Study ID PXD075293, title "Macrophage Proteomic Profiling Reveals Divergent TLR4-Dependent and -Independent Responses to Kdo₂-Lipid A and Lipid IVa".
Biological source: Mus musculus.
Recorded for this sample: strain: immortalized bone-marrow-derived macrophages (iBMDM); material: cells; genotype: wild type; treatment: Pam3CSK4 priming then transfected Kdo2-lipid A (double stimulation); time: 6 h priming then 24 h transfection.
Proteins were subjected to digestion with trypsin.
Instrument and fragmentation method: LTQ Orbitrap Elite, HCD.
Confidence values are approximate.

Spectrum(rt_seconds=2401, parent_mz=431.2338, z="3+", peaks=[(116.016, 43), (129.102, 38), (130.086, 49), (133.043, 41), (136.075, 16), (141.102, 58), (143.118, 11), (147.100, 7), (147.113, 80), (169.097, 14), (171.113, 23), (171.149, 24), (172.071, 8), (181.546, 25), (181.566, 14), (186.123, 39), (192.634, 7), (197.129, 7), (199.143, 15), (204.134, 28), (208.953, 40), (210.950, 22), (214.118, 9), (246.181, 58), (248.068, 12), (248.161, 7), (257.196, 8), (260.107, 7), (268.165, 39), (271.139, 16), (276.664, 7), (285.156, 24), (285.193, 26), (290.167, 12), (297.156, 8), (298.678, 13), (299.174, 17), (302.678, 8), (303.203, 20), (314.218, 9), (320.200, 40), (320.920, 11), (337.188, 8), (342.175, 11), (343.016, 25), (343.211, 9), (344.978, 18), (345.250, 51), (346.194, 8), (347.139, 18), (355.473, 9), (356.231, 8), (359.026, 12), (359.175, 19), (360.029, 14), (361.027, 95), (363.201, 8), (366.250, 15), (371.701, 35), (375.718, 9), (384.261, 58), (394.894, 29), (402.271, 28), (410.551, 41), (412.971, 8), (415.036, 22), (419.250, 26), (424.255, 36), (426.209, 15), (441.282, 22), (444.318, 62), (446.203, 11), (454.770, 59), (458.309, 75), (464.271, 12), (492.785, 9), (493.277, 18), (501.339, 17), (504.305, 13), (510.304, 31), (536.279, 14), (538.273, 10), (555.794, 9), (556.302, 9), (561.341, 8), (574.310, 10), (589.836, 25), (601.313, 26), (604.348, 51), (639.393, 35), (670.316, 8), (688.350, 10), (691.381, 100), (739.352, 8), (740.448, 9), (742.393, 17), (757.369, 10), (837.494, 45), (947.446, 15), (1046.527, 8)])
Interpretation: [Carbamidomethyl]-KVVGC[Carbamidomethyl]SC[Carbamidomethyl]VVVK
Match confidence: weak
Other contenders: K[Carbamidomethyl]VVGC[Carbamidomethyl]SC[Carbamidomethyl]VVVK (very weak)
Source protein: Small ribosomal subunit protein eS12 (Rps12, P63323); Species: Mus musculus; Measured neutral mass: 1290.680 Da
Annotated peaks under the best match: {"129.102": "y1-H2O", "130.086": "y1-NH3", "133.043": "imm C(cam)", "147.113": "y1", "186.123": "b1", "192.634": "b3 2+", "246.181": "y2", "257.196": "a2", "268.165": "b2-NH3", "285.193": "b2", "302.678": "y5 2+", "337.188": "y6-H2O 2+", "345.250": "y3", "346.194": "y6 2+", "347.139": "internal SC[Carbamidomethyl]V", "359.175": "internal C[Carbamidomethyl]VV", "366.250": "b3-H2O", "384.261": "b3", "424.255": "b4-NH3", "426.209": "y7 2+", "441.282": "b4", "444.318": "y4", "446.203": "y8-NH3 2+", "601.313": "b5", "604.348": "y5", "688.350": "b6", "691.381": "y6", "947.446": "b8"}